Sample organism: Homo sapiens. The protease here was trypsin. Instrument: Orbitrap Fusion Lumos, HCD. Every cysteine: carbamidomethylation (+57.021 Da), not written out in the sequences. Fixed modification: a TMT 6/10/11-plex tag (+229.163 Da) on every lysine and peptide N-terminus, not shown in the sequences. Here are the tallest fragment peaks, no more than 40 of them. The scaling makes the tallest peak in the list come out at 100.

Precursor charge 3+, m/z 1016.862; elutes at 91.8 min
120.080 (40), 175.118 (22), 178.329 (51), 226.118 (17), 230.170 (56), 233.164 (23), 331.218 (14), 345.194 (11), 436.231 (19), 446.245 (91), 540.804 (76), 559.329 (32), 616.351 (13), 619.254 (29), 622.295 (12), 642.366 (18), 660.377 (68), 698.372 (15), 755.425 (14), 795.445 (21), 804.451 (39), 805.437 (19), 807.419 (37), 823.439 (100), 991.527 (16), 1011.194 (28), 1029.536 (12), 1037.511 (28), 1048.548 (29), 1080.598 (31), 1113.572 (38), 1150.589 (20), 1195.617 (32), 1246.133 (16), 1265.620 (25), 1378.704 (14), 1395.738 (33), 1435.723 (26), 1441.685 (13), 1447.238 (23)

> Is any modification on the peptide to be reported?
None.

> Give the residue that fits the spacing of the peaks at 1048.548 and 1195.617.
Subtraction gives 147.069, which matches the residue mass of phenylalanine (F) (147.068).

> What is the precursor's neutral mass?
By the relation M = (m/z − 1.00728) × 3, M is 3047.564 Da.

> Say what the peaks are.
m/z 175.118: y(1) +R
m/z 436.231: y(3) +NF
m/z 622.295: y(5) +GE
m/z 1080.598: y(7) +KT
m/z 540.804: y(7)^2
m/z 1395.738: y(10) +SID
m/z 698.372: y(10)^2
m/z 804.451: y(12)^2 +VI
m/z 1029.536: y(16)^2
m/z 1113.572: y(18)^2 +PA
m/z 331.218: b(1) +T
m/z 446.245: b(2) +D
m/z 559.329: b(3) +I
m/z 660.377: b(4) +T
m/z 823.439: b(5) +Y
m/z 991.527: b(7) +PA
m/z 1048.548: b(8) +G
m/z 1195.617: b(9) +F
m/z 1441.685: b(11) +MD
m/z 1378.704: y(10)-NH3
m/z 795.445: y(12)-H2O^2
m/z 642.366: b(4)-H2O
m/z 805.437: b(5)-H2O
m/z 1011.194: p-NH3^3
m/z 226.118: int PAG
m/z 619.254: int PAGFMD
m/z 120.080: imm(F)
m/z 230.170: whole tag

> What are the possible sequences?
TDITYPAGFMDVISIDKTGENFR [almost certain]